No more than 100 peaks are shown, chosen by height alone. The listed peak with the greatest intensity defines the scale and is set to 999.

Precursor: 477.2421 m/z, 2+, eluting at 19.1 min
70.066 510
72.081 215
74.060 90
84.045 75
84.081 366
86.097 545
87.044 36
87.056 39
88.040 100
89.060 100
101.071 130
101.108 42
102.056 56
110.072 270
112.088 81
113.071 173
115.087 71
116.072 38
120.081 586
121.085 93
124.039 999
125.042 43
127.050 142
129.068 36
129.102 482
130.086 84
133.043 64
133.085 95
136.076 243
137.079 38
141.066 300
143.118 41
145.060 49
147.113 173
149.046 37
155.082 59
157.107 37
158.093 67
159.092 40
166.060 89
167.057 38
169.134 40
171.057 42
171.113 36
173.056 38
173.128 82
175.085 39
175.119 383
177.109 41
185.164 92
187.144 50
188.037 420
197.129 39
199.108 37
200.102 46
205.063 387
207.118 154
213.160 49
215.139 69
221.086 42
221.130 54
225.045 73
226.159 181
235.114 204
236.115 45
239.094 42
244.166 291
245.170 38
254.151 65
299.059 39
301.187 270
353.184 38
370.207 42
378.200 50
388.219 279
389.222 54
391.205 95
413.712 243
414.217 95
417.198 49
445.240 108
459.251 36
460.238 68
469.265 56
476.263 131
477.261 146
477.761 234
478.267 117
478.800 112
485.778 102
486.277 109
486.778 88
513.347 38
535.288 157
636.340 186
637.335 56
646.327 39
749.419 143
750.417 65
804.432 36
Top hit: GM[Oxidation]LTFSGPK - firm
Molecular formula: C42H68N10O13S
Calculated mass: 952.4688 Da
Mass error: +0.9 ppm
Share of listed intensity explained: 41%
Bonds covered: 7 of 8
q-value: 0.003
Protein: Alpha-crystallin A chain (Cryaa, P24622)
Observed mass: 952.470 Da
Specificity: one end was not made by the enzyme
Assignments:
147.11,y1
244.17,y2
301.19,y3
388.22,y4
535.29,y5
636.34,y6
749.42,y7
205.06,b2
129.10,y1-H2O
130.09,y1-NH3
370.21,y4-H2O
141.07,b2-CH4SO
254.15,b3-CH4SO
445.24,prec-CH4SO^2
70.07,immonium P
74.06,immonium T
84.08,immonium K-NH3
86.10,immonium L/I
101.11,immonium K
120.08,immonium F
121.09,immonium F isotope
245.17,y2 isotope
389.22,y4 isotope
750.42,y7 isotope

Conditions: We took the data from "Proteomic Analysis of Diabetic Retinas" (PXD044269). This one is from Mus musculus. Sample details: strain: C57BL/6J; material: retina; extract: global proteome (no glycan enrichment). The digesting enzyme was trypsin. Fragment spectra were generated by HCD and measured on LTQ Orbitrap Velos.